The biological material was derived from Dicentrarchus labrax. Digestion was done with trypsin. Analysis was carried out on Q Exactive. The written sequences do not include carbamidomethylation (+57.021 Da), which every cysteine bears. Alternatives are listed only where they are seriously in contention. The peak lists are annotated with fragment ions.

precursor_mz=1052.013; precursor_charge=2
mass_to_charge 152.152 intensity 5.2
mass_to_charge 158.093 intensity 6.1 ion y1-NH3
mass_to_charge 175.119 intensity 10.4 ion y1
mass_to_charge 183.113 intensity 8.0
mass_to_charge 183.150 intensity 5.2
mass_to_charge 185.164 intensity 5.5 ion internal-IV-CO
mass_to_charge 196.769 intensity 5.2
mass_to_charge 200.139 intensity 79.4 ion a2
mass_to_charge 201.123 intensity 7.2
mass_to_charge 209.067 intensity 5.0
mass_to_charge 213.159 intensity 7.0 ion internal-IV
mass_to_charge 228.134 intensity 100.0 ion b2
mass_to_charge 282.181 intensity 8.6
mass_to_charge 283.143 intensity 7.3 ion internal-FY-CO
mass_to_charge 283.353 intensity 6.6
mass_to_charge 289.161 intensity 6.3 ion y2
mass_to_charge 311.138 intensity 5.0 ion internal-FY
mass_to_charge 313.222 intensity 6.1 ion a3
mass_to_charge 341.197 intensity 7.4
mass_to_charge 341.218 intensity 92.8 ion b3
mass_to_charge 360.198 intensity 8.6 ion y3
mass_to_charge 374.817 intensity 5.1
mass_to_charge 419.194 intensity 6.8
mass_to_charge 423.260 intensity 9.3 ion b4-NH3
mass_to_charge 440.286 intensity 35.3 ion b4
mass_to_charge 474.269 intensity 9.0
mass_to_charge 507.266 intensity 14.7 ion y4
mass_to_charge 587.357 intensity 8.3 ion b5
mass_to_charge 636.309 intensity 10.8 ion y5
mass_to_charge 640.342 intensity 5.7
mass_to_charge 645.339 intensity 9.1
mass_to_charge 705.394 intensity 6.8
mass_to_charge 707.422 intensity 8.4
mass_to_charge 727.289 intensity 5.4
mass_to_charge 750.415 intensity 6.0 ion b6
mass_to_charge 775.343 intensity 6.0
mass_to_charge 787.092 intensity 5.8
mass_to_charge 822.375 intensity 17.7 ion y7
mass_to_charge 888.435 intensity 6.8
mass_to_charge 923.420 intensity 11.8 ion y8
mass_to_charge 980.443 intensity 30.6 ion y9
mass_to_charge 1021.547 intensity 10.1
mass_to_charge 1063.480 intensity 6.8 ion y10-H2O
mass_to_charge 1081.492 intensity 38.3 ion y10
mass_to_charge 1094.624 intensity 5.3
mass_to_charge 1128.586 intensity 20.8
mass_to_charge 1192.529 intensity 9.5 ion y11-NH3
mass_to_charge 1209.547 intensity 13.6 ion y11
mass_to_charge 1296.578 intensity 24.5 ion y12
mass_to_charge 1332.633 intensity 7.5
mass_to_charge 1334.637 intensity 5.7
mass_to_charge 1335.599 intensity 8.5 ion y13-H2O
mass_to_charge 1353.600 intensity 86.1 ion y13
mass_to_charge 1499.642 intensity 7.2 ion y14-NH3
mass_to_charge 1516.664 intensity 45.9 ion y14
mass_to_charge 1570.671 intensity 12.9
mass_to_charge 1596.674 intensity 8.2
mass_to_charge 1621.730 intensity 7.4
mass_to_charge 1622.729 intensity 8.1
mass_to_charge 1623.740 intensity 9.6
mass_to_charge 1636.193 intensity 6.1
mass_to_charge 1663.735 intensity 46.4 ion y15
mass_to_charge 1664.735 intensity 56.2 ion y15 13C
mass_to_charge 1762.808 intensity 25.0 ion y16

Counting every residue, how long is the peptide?
19 amino acid residues.

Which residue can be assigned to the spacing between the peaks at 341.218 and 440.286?
The distance between the peaks is 99.068, which fits the residue mass of valine (V), 99.068.

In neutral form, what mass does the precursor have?
From (m/z − 1.00728) × 2 we get 2102.011 Da.

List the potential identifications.
NIIVFYGSQTGTGEEFANR, probability 99%

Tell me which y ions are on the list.
y1, y2, y3, y4, y5, y7, y8, y9, y10, y11, y12, y13, y14, y15 and y16.

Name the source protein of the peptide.
NADPH--cytochrome P450 reductase (POR, A0A8C4E776), residues 82 to 100 (other genes whose proteins hold it: 1).